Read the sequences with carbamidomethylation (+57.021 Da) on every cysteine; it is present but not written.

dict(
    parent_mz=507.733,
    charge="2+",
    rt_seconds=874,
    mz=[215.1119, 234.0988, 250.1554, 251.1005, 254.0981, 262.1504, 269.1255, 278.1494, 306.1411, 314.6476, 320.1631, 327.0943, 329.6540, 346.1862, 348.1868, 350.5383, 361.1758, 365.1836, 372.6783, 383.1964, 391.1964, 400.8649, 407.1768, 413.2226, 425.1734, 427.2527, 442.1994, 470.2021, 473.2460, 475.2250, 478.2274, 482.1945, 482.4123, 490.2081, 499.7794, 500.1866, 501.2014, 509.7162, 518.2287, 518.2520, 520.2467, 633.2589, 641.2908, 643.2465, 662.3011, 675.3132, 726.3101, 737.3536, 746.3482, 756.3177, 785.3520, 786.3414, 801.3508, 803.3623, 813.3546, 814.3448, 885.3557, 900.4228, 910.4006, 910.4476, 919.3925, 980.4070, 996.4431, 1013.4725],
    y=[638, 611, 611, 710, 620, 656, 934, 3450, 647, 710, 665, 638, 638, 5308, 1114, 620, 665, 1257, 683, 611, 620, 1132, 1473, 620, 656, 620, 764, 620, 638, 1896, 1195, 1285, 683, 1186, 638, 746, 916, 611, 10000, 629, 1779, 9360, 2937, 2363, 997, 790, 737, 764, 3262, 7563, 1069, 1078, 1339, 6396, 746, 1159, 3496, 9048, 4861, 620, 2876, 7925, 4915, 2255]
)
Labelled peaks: {"269.13": "b3", "346.19": "y3", "365.18": "b4-NH3", "383.20": "int. PGLD", "442.20": "y9-NH3^2", "501.20": "y5-NH3", "518.23": "y5", "633.26": "y6", "726.31": "b8", "746.35": "y7", "785.35": "y8-H2O", "786.34": "y8-NH3", "803.36": "y8", "900.42": "y9"}
Best candidate: NPGLDGDGNR (50%); else NPGIDGDGNR (50%)
Precursor neutral mass: 1013.451 Da

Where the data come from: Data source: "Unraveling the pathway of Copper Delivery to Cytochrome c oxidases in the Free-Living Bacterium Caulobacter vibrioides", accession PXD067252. organism=Caulobacter vibrioides NA1000. Experimental condition: strain: NA1000; material: whole cells. enzyme=trypsin. The instrument used was timsTOF Pro.